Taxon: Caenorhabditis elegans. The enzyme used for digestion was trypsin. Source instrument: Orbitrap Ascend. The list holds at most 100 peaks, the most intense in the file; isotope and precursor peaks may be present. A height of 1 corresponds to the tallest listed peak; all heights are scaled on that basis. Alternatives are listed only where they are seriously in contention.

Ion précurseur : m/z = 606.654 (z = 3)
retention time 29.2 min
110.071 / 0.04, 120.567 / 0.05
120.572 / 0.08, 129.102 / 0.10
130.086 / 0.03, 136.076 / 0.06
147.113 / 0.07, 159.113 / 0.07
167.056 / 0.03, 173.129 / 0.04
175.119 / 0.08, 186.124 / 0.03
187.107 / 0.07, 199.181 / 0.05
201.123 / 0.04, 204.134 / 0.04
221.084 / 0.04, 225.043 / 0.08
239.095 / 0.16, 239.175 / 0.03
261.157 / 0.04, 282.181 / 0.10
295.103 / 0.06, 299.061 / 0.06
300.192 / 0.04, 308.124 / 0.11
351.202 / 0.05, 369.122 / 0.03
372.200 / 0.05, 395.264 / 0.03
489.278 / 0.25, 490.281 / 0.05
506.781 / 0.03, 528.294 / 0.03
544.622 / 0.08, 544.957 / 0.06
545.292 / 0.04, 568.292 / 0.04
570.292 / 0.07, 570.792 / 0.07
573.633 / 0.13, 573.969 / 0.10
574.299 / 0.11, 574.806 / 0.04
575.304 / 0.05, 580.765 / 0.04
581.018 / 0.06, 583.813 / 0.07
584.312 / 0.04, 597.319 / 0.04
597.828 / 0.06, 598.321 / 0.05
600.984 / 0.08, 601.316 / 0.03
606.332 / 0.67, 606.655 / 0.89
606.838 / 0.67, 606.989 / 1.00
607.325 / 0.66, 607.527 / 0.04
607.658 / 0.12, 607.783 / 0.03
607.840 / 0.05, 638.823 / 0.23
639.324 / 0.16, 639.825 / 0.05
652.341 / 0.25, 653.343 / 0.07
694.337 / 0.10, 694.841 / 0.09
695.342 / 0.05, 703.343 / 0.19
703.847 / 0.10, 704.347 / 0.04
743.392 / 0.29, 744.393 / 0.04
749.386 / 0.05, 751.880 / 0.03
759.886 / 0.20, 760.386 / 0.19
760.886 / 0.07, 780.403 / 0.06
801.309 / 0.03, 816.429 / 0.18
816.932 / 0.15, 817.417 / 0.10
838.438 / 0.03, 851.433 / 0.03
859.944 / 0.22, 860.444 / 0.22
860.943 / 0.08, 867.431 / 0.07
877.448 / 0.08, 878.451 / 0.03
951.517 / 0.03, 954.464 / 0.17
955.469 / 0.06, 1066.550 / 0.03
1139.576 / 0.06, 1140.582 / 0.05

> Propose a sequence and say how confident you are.
VSLLEHK[Carbamidomethyl]SSQYGASVR (90%)

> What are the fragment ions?
110.071 (Imm-H), 136.076 (Imm-Y), 159.113 (a2), 173.129 (int. SL-CO), 175.119 (y1), 187.107 (b2), 201.123 (int. SL), 282.181 (b3-H2O), 300.192 (b3), 395.264 (b4-H2O), 489.278 (y5), 490.281 (y5 M+1), 544.622 (y14³⁺), 544.957 (y14³⁺ M+1), 545.292 (y14³⁺ M+2), 570.292 (y10²⁺), 570.792 (y10²⁺ M+1), 573.633 (y15³⁺), 573.969 (y15³⁺ M+1), 574.299 (y15³⁺ M+2), 583.813 (b10²⁺), 584.312 (b10²⁺ M+1), 600.984 (prec-NH3³⁺), 601.316 (prec-NH3³⁺ M+1), 606.655 (prec³⁺), 606.989 (prec³⁺ M+1), 607.325 (prec³⁺ M+2), 607.658 (prec³⁺ M+3), 638.823 (y11²⁺), 639.324 (y11²⁺ M+1), 639.825 (y11²⁺ M+2), 652.341 (y6), 653.343 (y6 M+1), 694.337 (y12-H2O²⁺), 694.841 (y12-H2O²⁺ M+1), 695.342 (y12-H2O²⁺ M+2), 703.343 (y12²⁺), 703.847 (y12²⁺ M+1), 704.347 (y12²⁺ M+2), 759.886 (y13²⁺), 760.386 (y13²⁺ M+1), 760.886 (y13²⁺ M+2), 780.403 (y7), 816.429 (y14²⁺), 816.932 (y14²⁺ M+1), 851.433 (y15-NH3²⁺), 859.944 (y15²⁺), 860.444 (y15²⁺ M+1), 860.943 (y15²⁺ M+2), 867.431 (y8), 951.517 (b8), 954.464 (y9), 955.469 (y9 M+1), 1139.576 (y10), 1140.582 (y10 M+1)